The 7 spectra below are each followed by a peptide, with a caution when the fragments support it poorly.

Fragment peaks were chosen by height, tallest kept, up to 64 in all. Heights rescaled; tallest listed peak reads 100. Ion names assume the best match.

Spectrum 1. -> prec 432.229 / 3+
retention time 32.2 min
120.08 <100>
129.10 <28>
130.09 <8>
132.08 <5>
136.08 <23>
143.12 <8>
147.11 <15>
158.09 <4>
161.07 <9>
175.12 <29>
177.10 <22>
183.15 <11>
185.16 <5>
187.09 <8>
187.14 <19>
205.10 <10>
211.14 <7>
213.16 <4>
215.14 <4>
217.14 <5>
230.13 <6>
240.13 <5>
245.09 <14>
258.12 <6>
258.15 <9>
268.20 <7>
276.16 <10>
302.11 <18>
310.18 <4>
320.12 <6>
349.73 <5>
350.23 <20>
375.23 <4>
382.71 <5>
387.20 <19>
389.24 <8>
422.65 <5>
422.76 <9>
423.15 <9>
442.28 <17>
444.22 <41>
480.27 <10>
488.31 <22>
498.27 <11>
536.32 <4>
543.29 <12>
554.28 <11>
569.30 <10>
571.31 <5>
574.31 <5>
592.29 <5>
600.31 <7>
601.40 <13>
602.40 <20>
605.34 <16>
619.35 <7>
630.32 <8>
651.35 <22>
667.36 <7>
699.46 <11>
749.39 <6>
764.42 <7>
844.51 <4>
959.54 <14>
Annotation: 147.11 y1 +K, 276.16 y2 +E, 389.24 y3 +I, 488.31 y4 +V, 601.40 y5 +I, 844.51 y7 +DK, 422.76 y7^2, 959.54 y8 +N[+0.9840], 480.27 y8^2, 574.31 y10^2 +GM, 205.10 b2 +FG, 129.10 y1-18, 130.09 y1-17, 258.15 y2-18, 187.09 b2-18, 177.10 a2, 120.08 imm(F)
Top candidate: FGMN[+0.9840]DKIVIEK, firm
Molecular formula: C58H95N13O18S | Source protein: AP-2 complex subunit mu (AP2M1, Q96CW1)

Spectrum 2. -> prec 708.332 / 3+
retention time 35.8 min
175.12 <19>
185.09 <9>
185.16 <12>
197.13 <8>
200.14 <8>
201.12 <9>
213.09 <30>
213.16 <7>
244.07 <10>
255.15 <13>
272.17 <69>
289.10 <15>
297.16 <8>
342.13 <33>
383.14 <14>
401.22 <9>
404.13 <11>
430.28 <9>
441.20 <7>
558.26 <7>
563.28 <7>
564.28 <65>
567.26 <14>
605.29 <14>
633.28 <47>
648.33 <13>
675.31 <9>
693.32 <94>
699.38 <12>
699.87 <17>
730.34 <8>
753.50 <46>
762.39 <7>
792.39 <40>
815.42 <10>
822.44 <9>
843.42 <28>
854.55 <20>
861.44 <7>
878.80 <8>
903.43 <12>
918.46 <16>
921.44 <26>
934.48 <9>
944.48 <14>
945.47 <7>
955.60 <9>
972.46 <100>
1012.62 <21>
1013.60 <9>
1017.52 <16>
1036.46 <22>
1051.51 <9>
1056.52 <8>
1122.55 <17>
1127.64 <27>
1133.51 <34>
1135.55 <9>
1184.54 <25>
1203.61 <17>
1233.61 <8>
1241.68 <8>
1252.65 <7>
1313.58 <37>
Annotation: 175.12 y1 +R, 272.17 y2 +P, 401.22 y3 +E, 564.28 y4 +Y, 693.32 y5 +E, 792.39 y6 +V, 921.44 y7 +E, 1036.46 y8 +D, 1133.51 y9 +P, 567.26 y9^2, 861.44 b7, 255.15 y2-17, 675.31 y5-18, 903.43 y7-18, 558.26 y9-18^2, 383.14 b3-18, 633.28 b5-18, 843.42 b7-18, 972.46 b8-18, 1184.54 b10-18, 1313.58 b11-18, 185.09 internal-PD-28, 213.09 internal-PD, 342.13 internal-EPD, 441.20 internal-PDEV, 605.29 internal-PC[+57.0215]LHP
Top candidate: E[+14.0157]PC[+57.0215]LHPLEPDEVEYEPR, good
Molecular formula: C93H139N23O32S | Source protein: Leucyl-cystinyl aminopeptidase (LNPEP, Q9UIQ6)

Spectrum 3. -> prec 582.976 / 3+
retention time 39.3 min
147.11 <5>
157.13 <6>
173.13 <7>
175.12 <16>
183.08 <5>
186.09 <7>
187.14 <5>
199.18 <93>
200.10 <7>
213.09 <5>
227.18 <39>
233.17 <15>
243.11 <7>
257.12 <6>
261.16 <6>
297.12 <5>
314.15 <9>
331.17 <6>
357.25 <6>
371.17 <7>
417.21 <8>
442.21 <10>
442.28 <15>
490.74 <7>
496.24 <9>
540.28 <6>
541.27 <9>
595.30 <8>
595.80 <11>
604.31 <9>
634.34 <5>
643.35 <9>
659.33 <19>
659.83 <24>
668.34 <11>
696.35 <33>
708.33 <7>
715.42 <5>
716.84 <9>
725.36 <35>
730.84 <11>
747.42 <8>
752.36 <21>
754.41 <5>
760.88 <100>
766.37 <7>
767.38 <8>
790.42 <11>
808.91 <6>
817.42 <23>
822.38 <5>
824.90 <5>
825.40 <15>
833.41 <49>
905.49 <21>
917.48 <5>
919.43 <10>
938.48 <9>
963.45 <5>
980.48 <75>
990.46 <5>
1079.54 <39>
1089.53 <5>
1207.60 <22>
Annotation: 175.12 y1 +R, 496.24 y3 +C[+71.0371]F, 696.35 y5 +IS, 833.41 y6 +H, 417.21 y6^2, 980.48 y7 +F, 490.74 y7^2, 1079.54 y8 +V, 540.28 y8^2, 1207.60 y9 +Q, 604.31 y9^2, 668.34 y10^2 +Q, 725.36 y11^2 +N, 760.88 y12^2 +A, 817.42 y13^2 +L, 227.18 b2 +LL, 963.45 y7-17, 595.30 y9-18^2, 595.80 y9-17^2, 659.33 y10-18^2, 659.83 y10-17^2, 716.84 y11-17^2, 752.36 y12-17^2, 808.91 y13-17^2, 199.18 a2, 186.09 internal-AN, 243.11 internal-NQ, 257.12 internal-QQ, 314.15 internal-ANQ, 371.17 internal-NQQ, 442.21 internal-ANQQ
Top candidate: LLANQQVFHISC[+71.0371]FR, fair

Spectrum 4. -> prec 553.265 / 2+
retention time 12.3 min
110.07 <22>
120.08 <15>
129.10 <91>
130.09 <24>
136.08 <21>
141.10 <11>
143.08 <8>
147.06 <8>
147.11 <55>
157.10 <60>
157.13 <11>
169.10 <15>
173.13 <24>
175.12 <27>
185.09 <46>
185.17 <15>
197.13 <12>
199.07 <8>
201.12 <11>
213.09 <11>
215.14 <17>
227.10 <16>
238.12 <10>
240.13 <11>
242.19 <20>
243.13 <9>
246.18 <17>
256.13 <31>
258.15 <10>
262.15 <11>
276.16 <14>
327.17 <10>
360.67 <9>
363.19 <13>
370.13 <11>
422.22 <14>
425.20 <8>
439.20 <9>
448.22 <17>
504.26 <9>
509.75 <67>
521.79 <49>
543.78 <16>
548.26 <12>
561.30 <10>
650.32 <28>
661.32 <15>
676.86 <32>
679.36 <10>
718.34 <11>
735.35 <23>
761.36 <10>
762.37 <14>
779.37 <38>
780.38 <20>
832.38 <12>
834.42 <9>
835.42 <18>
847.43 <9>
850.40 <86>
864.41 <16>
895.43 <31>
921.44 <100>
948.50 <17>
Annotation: 147.11 y1 +K, 363.19 y3 +SE, 650.32 y5 +C[+71.0371]L, 779.37 y6 +E, 850.40 y7 +A, 921.44 y8 +A, 509.75 y9^2 +P, 185.09 b2 +SP, 256.13 b3 +A, 327.17 b4 +A, 129.10 y1-18, 130.09 y1-17, 258.15 y2-18, 761.36 y6-18, 832.38 y7-18, 238.12 b3-18, 157.10 a2, 141.10 internal-PA-28, 143.08 internal-AA, 169.10 internal-PA, 173.13 internal-LS-28, 201.12 internal-LS, 240.13 internal-PAA
Top candidate: SPAAEC[+71.0371]LSEK, fair

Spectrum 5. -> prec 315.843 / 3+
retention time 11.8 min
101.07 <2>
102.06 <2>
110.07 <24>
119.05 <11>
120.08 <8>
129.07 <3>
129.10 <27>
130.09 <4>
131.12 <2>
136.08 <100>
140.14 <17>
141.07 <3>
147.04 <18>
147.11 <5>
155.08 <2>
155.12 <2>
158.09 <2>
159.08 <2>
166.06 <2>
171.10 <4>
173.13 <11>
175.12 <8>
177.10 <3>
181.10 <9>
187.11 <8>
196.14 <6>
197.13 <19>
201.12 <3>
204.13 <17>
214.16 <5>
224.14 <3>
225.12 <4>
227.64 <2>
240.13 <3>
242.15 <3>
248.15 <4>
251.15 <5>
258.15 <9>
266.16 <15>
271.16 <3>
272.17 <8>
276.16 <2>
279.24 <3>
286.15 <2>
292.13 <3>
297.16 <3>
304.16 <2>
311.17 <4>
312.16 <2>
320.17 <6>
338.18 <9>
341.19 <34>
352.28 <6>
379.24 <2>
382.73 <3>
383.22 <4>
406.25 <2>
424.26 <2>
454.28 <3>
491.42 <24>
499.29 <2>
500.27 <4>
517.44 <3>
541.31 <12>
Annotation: 147.11 y1 +K, 341.19 y2 +H[+57.0215], 171.10 y2^2, 454.28 y3 +I, 227.64 y3^2, 541.31 y4 +S, 271.16 y4^2, 292.13 b2 +YQ, 129.10 y1-18, 130.09 y1-17, 382.73 y6-18^2, 383.22 y6-17^2, 101.07 imm(Q), 110.07 imm(H), 136.08 imm(Y)
Top candidate: YQLSIH[+57.0215]K, tentative

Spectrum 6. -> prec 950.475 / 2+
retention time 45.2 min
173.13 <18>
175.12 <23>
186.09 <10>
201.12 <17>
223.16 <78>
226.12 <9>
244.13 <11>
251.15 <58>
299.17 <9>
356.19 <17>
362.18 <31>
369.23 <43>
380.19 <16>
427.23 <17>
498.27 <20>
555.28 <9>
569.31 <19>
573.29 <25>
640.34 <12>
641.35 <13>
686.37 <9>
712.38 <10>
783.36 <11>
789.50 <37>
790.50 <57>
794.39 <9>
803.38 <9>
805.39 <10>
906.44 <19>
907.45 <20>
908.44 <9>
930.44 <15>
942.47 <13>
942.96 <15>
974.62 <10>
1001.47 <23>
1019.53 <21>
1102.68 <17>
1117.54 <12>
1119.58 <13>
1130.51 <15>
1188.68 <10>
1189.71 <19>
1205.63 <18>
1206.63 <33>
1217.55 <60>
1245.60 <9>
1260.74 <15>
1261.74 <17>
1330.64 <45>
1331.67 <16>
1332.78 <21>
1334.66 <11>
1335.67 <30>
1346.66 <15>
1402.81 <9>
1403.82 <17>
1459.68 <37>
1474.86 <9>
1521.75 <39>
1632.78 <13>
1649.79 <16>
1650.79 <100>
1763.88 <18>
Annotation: 175.12 y1 +R, 805.39 y7, 906.44 y8 +T, 1019.53 y9 +L, 1205.63 y11 +SV, 1334.66 y12 +E, 1649.79 y14 +EW, 251.15 b2 +HI, 380.19 b3 +E, 573.29 y5-17, 1632.78 y14-17, 362.18 b3-18, 223.16 a2, 907.45 y8 isotope
Top candidate: HIEWESVLTNTAGC[+71.0371]LR, fair

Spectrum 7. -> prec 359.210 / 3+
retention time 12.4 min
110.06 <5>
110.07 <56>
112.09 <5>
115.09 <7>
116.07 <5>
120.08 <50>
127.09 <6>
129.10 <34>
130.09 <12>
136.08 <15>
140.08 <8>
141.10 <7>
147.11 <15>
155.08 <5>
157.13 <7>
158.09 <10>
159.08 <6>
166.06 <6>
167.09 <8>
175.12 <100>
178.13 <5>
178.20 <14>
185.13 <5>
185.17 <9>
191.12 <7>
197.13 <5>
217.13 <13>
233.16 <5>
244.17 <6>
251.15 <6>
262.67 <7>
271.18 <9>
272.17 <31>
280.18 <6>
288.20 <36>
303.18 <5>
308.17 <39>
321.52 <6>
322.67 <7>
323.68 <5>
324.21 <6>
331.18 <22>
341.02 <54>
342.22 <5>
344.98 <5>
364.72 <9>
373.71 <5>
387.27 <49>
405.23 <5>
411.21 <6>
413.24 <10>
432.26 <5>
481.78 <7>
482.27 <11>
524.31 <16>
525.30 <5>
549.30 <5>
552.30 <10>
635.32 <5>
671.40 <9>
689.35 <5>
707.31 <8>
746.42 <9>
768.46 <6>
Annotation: 175.12 y1 +R, 288.20 y2 +I, 387.27 y3 +V, 262.67 y4^2 +H, 671.40 y5 +F, 768.46 y6 +P, 481.78 y7^2 +H[+57.0215], 321.52 y7^3, 308.17 b2 +LH[+57.0215], 405.23 b3 +P, 552.30 b4 +F, 689.35 b5 +H, 158.09 y1-17, 271.18 y2-17, 280.18 a2, 110.07 imm(H), 112.09 imm(R-17), 120.08 imm(F)
Top candidate: LH[+57.0215]PFHVIR, tentative or [+57.0215]-LHPFHVIR, speculative
Too few site-determining ions to place the modification firmly.

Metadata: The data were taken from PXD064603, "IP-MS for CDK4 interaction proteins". The sample analysed here came from Homo sapiens. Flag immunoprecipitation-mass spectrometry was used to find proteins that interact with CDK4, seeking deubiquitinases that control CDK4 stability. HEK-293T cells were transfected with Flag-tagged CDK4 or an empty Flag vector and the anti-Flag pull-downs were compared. Sample details: strain: HEK-293T; material: cells; genotype: Flag empty vector; treatment: anti-Flag immunoprecipitation; time: 48 h after transfection; extract: Flag M2-agarose pull-down, SDS-PAGE. Enzymatic digestion was performed using trypsin. Which instrument and fragmentation? Orbitrap Fusion Lumos and HCD.